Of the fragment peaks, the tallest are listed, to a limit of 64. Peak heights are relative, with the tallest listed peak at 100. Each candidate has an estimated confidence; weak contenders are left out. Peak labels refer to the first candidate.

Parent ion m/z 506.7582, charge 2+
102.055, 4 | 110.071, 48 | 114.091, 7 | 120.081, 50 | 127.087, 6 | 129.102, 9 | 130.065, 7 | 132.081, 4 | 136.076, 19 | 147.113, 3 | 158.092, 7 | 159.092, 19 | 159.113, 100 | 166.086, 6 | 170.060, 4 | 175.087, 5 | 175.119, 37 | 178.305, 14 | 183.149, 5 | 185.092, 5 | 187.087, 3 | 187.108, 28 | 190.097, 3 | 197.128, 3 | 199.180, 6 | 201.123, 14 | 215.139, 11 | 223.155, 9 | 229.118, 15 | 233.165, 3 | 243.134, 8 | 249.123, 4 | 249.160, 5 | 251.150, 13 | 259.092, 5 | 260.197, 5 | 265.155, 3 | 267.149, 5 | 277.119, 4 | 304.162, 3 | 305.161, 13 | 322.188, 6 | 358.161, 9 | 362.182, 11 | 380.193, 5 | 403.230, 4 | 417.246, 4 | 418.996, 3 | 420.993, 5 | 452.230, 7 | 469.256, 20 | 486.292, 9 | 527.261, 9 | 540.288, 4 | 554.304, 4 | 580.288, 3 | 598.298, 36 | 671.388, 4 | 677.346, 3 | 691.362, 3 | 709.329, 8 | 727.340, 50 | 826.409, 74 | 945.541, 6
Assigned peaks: y1+ 175.119, y2+ 322.188, y3+ 469.256, y4+ 598.298, y5+ 727.340, y6+ 826.409, b2+ 187.108, y1-NH3+ 158.092, y2-NH3+ 305.161, y3-NH3+ 452.230, y4-H2O+ 580.288, y5-H2O+ 709.329, a2+ 159.113, int VE-CO 201.123, int VE 229.118, int EF-CO 249.123, int EE 259.092, int EF 277.119, int VEE 358.161, immonium E 102.055, immonium F 120.081
Possible sequences:
  SVVEEFFR [secure]
Calculated monoisotopic mass: 1011.5025 Da
Precursor mass error: -0.7 ppm
Share of listed intensity explained: 61%
Bond coverage: 6 of 7
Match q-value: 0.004
From protein: Transferrin-like domain-containing protein (O3P69_015788, A0AAW0T864)
Position in protein: 240-247
Precursor neutral mass: 1011.502 Da
Order not fixed by the main ion series: S1-V2

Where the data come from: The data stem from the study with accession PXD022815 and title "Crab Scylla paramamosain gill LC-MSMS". The sample originates from Scylla paramamosain. Proteins were proteolysed with trypsin. Precursors were fragmented using HCD; instrument: Orbitrap Fusion Lumos.